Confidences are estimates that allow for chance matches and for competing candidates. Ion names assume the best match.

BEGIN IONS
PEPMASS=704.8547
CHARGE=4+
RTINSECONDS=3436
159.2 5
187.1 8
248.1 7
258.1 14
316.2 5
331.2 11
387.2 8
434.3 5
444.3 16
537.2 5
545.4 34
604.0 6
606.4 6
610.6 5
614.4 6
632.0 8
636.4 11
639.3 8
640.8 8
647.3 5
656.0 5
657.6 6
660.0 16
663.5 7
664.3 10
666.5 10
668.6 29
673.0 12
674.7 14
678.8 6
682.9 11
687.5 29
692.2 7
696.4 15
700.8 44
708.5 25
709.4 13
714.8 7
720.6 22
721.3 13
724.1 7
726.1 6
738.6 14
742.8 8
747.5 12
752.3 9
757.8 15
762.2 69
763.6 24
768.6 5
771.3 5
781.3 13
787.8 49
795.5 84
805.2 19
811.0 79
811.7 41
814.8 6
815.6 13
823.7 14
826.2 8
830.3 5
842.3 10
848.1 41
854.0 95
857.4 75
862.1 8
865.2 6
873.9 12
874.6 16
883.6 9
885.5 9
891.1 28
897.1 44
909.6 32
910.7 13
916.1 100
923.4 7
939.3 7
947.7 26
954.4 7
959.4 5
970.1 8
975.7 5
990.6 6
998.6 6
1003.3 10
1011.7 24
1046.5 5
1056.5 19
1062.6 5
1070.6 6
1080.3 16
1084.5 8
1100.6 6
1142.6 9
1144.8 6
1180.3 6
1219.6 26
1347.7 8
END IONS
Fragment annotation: 258.1: b3; 331.2: y3; 387.2: b4; 444.3: y4; 545.4: y5; 708.5: y6; 709.4: y6 M+1; 720.6: y18^3; 738.6: y12^2; 763.6: y19^3; 795.5: y7; 811.0: y21^3; 823.7: y14^2; 854.0: y22^3; 873.9: y15^2; 897.1: y23^3; 909.6: y8; 910.7: y8 M+1; 916.1: y24^3; 923.4: b9; 947.7: y16^2; 1011.7: b18^2 or y17^2; 1056.5: y9; 1070.6: b10; 1080.3: y18^2; 1144.8: y19^2; 1180.3: y20^2; 1219.6: y10; 1347.7: y11
Top candidate: AGEEAAEHQFTGIKKYFNSYTLVGR
Reliability: very strong
Runners-up: none
Molecular formula: C127H190N34O39 | Mass error: -1.2 ppm | Backbone bonds with an ion: 20 of 24 | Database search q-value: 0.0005 | Protein match: Up-regulated during skeletal muscle growth protein 5 (USMG5, A0A6J0T7P9) | Species: Pogona vitticeps | Residues whose order the peaks leave open: H8-Q9, G12-I13, V23-R25

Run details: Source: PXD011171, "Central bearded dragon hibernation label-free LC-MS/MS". Organism(s): Pogona vitticeps. Digestion of the proteins employed trypsin. These spectra were measured on Orbitrap Fusion Lumos. Fragments were measured at unit resolution, so match them within 0.5 m/z.